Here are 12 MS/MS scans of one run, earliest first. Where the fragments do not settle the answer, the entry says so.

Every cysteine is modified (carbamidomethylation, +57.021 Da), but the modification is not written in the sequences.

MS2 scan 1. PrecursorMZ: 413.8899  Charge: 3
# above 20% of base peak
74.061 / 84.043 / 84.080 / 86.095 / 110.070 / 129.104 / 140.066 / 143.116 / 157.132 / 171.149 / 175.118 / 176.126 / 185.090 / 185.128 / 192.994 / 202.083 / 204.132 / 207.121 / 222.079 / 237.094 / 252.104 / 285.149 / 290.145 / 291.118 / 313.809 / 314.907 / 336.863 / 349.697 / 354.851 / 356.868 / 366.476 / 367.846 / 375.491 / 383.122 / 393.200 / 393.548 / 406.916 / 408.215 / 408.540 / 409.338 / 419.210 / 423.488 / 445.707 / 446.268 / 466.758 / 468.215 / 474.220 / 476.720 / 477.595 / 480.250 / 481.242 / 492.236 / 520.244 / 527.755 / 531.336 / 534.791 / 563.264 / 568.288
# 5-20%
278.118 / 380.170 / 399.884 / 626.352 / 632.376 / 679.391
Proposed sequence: (+43.01)-QHAVETKLDR
P(correct): 0.85
Monoisotopic mass: 1238.6367 Da
Peaks accounted for: 84.043 [Imm-E-H2O], 84.080 [Imm-K-NH3], 86.095 [Imm-L/I], 110.070 [Imm-H], 175.118 [y1], 290.145 [y2], 291.118 [b2-H2O], 380.170 [b3], 408.215 [p-NH3^3+], 419.210 [b7^2+], 466.758 [b8-H2O^2+], 534.791 [y9^2+], 632.376 [y5]

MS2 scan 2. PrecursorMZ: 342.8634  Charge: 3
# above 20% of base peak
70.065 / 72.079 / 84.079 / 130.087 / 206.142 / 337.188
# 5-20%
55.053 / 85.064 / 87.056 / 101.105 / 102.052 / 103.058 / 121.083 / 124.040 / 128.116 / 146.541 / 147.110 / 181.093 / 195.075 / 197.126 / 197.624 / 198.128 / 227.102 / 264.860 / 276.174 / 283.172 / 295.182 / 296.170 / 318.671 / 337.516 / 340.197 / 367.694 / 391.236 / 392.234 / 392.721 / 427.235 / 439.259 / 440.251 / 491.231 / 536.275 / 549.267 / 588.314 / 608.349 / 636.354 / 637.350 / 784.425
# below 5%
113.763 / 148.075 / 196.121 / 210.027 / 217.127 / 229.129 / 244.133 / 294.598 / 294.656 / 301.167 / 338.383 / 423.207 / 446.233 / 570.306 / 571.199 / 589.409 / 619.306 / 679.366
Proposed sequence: KNPVGT(-18.01)GPFK
P(correct): 0.80
Peaks accounted for: 70.065 [Imm-P], 72.079 [Imm-V], 84.079 [Imm-K-NH3], 87.056 [Imm-N], 130.087 [y1-NH3], 147.110 [y1], 196.121 [y3^2+], 294.656 [y6^2+], 318.671 [b7^2+], 337.188 [p-NH3^3+], 340.197 [b3], 391.236 [y3], 392.721 [y8^2+], 439.259 [b4], 570.306 [y6-H2O], 588.314 [y6], 608.349 [a7], 636.354 [b7], 784.425 [y8]

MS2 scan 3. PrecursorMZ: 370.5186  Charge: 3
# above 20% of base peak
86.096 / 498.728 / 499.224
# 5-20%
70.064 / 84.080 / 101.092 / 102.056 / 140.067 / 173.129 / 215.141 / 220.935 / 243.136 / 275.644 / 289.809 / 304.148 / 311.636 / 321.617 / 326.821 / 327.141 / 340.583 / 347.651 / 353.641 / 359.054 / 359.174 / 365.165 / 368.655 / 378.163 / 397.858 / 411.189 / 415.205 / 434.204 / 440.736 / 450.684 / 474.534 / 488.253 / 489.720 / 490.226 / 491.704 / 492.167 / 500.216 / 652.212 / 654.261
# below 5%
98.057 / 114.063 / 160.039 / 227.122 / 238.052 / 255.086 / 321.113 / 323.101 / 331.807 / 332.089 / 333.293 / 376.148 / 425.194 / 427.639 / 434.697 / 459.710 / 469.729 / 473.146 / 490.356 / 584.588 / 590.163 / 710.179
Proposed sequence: LEILDQNAR with a calcium ion in place of two protons (+37.947 Da); the site is not settled
P(correct): 0.60
Peaks accounted for: 86.096 [Imm-L/I], 102.056 [Imm-E], 215.141 [a2], 243.136 [b2], 321.113 [y5^2+], 368.655 [y6-H2O^2+], 425.194 [y7-H2O^2+], 434.204 [y7^2+], 488.253 [y4], 489.720 [y8-H2O^2+], 490.226 [y8-H2O^2+ isotope], 498.728 [y8^2+]

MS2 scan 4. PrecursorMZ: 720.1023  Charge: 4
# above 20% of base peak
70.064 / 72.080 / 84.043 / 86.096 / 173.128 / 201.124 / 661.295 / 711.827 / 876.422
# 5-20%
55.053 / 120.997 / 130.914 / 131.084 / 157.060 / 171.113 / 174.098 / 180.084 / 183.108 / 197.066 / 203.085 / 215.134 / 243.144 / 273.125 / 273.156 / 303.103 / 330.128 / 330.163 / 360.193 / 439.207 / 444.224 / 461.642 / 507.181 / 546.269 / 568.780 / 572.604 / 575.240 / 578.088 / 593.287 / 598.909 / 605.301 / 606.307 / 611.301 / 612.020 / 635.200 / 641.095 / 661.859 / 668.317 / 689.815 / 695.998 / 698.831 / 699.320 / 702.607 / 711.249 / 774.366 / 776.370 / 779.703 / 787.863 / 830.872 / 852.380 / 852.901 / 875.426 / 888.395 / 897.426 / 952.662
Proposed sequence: TVSANK(+43.01)IDEDDRYPGAQVTIDGEQGR
P(correct): 0.35
Peaks accounted for: 70.064 [Imm-P], 72.080 [Imm-V], 86.096 [Imm-L/I], 173.128 [a2], 201.124 [b2], 360.193 [y3], 444.224 [int(SANK(+43.01))], 546.269 [y5], 661.295 [y6], 668.317 [b18^3+], 774.366 [y7], 852.901 [b15^2+], 875.426 [y8]

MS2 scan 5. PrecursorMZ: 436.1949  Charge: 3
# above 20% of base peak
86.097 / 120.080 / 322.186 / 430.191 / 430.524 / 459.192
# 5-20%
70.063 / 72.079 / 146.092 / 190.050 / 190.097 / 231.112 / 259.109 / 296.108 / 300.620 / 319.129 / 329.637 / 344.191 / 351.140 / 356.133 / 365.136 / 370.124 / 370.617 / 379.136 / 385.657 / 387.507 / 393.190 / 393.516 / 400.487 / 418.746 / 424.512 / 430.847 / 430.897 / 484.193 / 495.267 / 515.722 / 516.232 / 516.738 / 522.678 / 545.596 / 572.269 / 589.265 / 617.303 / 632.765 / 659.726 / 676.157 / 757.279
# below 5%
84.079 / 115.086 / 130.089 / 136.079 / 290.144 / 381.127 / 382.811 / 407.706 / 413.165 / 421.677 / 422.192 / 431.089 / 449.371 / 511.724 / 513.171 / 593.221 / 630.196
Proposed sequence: EFLEAEIDFR with a calcium ion in place of two protons (+37.947 Da); the site is not settled
P(correct): 0.85
Peaks accounted for: 86.097 [Imm-L/I], 120.080 [Imm-F], 259.109 [b2-H2O], 322.186 [y2], 385.657 [y6-H2O^2+], 430.191 [p-H2O^3+], 430.524 [p-NH3^3+], 459.192 [y7^2+], 515.722 [y8^2+], 572.269 [b5-H2O], 589.265 [y9^2+], 757.279 [b6]

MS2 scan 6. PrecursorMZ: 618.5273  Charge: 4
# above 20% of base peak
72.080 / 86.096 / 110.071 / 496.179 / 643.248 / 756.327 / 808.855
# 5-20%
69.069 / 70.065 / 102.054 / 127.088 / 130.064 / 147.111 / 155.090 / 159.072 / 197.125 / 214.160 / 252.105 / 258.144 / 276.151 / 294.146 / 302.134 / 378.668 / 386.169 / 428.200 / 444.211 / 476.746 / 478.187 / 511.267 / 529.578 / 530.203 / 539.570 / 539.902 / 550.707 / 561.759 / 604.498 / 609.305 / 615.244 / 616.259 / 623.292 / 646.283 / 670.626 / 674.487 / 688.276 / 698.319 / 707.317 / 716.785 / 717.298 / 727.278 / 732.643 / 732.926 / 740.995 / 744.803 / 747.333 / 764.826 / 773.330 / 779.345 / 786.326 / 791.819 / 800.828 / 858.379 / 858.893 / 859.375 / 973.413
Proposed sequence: HNEDFIVAIGMYPQQLDGEEK with a calcium ion in place of two protons (+37.947 Da) (unlocalised)
P(correct): 0.90
Peaks accounted for: 70.065 [Imm-P], 72.080 [Imm-V], 86.096 [Imm-L/I], 102.054 [Imm-E], 110.071 [Imm-H], 147.111 [y1], 252.105 [b2], 258.144 [y2-H2O], 276.151 [y2], 378.668 [b6^2+], 428.200 [b7^2+], 444.211 [y4-H2O], 496.179 [b4], 511.267 [b9-H2O^2+], 615.244 [a5], 643.248 [b5], 688.276 [y11^2+], 716.785 [y12^2+], 756.327 [b6], 764.826 [y13-NH3^2+], 773.330 [y13^2+], 808.855 [y14^2+], 858.379 [y15^2+]

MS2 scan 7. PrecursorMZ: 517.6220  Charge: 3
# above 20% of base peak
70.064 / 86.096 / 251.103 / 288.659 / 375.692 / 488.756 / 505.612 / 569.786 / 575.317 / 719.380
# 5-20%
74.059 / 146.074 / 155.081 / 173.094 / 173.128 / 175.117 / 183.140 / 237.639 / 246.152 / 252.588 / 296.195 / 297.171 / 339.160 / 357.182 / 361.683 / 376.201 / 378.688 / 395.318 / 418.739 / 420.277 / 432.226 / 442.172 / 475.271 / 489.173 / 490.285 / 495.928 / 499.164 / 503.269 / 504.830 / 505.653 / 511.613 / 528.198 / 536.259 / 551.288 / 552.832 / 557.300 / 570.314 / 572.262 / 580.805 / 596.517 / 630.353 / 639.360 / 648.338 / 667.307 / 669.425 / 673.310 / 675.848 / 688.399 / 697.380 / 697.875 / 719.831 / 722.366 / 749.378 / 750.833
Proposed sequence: ISLVGIEILTVEAR and a calcium ion in place of two protons (+37.947 Da), position not fixed by the fragments
P(correct): 0.90
Peaks accounted for: 74.059 [Imm-T], 86.096 [Imm-L/I], 173.128 [a2], 175.117 [y1], 237.639 [y4^2+], 246.152 [y2], 296.195 [b3-H2O], 357.182 [y3-H2O], 511.613 [p-H2O^3+], 557.300 [y5-H2O], 569.786 [y10^2+], 575.317 [y5], 688.399 [y6], 719.380 [y13^2+]

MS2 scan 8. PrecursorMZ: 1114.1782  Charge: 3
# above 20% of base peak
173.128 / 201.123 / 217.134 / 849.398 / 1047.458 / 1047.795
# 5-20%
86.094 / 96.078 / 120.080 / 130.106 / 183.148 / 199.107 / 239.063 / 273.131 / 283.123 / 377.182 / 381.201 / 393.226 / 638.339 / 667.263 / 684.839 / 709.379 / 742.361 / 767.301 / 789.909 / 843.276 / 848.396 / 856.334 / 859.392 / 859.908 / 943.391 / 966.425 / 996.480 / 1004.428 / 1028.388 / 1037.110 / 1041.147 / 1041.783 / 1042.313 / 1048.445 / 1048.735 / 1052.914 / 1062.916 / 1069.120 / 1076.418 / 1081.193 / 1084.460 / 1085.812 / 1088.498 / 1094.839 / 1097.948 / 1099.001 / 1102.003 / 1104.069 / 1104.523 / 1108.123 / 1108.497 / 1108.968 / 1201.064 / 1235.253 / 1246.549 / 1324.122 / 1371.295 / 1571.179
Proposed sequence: TVPFNTDQFDESEIPDDIMKFPETEAFR with a sodium ion in place of a proton (+21.982 Da); the site is not settled
P(correct): 0.40
Peaks accounted for: 86.094 [Imm-L/I], 120.080 [Imm-F], 173.128 [a2], 201.123 [b2], 393.226 [y3], 742.361 [y12^2+], 848.396 [y14^2+], 849.398 [y7], 996.480 [y8], 1047.458 [y26^3+], 1047.795 [y26^3+ isotope], 1088.498 [y18^2+], 1108.497 [p-NH3^3+], 1246.549 [b21^2+]

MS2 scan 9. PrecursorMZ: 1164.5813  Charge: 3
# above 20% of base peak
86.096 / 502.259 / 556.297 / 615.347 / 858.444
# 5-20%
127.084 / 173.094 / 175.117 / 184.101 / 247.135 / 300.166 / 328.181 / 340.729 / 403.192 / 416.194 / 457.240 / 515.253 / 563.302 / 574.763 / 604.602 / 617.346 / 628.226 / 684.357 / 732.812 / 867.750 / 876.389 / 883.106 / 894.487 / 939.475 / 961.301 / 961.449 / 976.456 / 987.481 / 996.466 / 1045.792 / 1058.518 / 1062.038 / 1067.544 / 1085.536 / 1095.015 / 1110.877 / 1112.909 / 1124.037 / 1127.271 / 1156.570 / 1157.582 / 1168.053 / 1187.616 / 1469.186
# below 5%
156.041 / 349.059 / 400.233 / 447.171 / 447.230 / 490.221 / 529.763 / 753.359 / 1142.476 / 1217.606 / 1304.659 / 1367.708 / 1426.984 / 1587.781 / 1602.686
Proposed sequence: LDIDVQK(+43.01)TEAPLSFATTENAFVAEGWIPTER
P(correct): 0.40
Peaks accounted for: 86.096 [Imm-L/I], 175.117 [y1], 300.166 [int(QK(+43.01))], 502.259 [y4], 529.763 [y9^2+], 556.297 [b5], 615.347 [y5], 684.357 [b6], 858.444 [y7], 939.475 [b8-NH3], 987.481 [y8], 1058.518 [y9], 1067.544 [b9-H2O], 1085.536 [b9], 1156.570 [b10], 1157.582 [y10], 1168.053 [b21^2+], 1217.606 [b22^2+], 1304.659 [y11]

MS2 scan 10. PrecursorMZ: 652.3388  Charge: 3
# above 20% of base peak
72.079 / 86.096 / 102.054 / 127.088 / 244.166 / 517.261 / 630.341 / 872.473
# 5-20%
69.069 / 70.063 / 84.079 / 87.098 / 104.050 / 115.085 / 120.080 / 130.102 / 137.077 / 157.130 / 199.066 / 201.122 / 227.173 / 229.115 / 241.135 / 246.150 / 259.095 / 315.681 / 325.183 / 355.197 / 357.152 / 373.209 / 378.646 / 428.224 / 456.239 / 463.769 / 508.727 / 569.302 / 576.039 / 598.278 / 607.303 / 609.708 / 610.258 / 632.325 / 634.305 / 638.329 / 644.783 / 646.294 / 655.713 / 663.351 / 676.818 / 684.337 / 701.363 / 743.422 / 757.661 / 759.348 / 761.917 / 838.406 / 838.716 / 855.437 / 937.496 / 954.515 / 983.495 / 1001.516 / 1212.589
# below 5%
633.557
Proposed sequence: MPQVLDK(+43.01)VEEILGSEPK
P(correct): 0.90
Monoisotopic mass: 1954.0081 Da
Peaks accounted for: 70.063 [Imm-P], 72.079 [Imm-V], 84.079 [Imm-K-NH3], 86.096 [Imm-L/I], 87.098 [Imm-L/I isotope], 102.054 [Imm-E], 104.050 [Imm-M], 244.166 [y2], 315.681 [y6^2+], 355.197 [y3-H2O], 373.209 [y3], 428.224 [b7^2+], 517.261 [y5], 569.302 [b5], 598.278 [b10-NH3^2+], 630.341 [y6], 663.351 [b11^2+], 684.337 [b6], 743.422 [y7], 838.406 [b7-NH3], 855.437 [b7], 872.473 [y8], 937.496 [b8-NH3], 954.515 [b8], 983.495 [y9-H2O], 1001.516 [y9], 1212.589 [b10]

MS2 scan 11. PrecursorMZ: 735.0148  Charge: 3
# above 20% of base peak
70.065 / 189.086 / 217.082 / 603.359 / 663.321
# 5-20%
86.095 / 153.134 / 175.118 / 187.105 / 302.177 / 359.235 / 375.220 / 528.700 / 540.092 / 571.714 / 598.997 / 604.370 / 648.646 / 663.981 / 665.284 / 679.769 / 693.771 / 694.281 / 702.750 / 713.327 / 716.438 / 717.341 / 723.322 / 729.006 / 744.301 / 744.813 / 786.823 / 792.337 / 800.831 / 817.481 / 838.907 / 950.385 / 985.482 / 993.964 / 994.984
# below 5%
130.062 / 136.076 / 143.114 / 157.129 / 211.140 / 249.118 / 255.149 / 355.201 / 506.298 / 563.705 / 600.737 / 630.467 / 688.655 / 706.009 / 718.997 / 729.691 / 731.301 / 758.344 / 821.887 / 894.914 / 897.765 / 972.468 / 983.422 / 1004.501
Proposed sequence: SEPTLLMMDSGWTIPFIAR + a calcium ion in place of two protons (+37.947 Da) (site open)
P(correct): 0.40
Peaks accounted for: 70.065 [Imm-P], 86.095 [Imm-L/I], 175.118 [y1], 189.086 [a2], 217.082 [b2], 302.177 [y5^2+], 359.235 [y3], 506.298 [y4], 603.359 [y5], 716.438 [y6], 729.006 [p-H2O^3+], 817.481 [y7], 894.914 [y15^2+], 993.964 [y17^2+]

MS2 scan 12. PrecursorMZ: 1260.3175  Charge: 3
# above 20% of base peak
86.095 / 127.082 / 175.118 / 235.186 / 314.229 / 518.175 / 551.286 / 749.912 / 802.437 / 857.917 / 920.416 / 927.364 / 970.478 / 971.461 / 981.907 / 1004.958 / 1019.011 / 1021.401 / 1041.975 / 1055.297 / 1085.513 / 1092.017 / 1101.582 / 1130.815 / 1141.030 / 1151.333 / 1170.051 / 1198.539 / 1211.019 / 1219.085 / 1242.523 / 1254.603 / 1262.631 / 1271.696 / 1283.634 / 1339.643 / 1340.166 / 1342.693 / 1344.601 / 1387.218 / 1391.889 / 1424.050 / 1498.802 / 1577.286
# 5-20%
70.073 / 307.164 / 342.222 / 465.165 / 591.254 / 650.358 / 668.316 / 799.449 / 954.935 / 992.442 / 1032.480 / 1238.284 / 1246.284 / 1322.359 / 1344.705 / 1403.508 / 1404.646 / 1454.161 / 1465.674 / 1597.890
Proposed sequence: RDEVEELVDFIDSYESVGVVGVAGIPSK(+43.01)QLQAMR
P(correct): 0.35
Peaks accounted for: 86.095 [Imm-L/I], 175.118 [y1], 551.286 [y9^2+], 749.912 [y14^2+], 799.449 [y15^2+], 920.416 [b15^2+], 954.935 [b16-H2O^2+], 970.478 [b8], 1004.958 [b17-NH3^2+], 1041.975 [b18^2+], 1085.513 [b9], 1101.582 [y9], 1141.030 [b20^2+], 1219.085 [b22^2+], 1254.603 [b23^2+], 1271.696 [y11], 1339.643 [b25^2+], 1498.802 [y14], 1597.890 [y15]

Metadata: The material is from Haloferax mediterranei ATCC 33500. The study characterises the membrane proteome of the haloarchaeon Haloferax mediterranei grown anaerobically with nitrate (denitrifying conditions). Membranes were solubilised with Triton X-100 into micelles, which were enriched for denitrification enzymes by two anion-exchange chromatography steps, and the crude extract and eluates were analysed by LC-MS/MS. The proteins had been digested by trypsin. Method used for fragmentation: CID.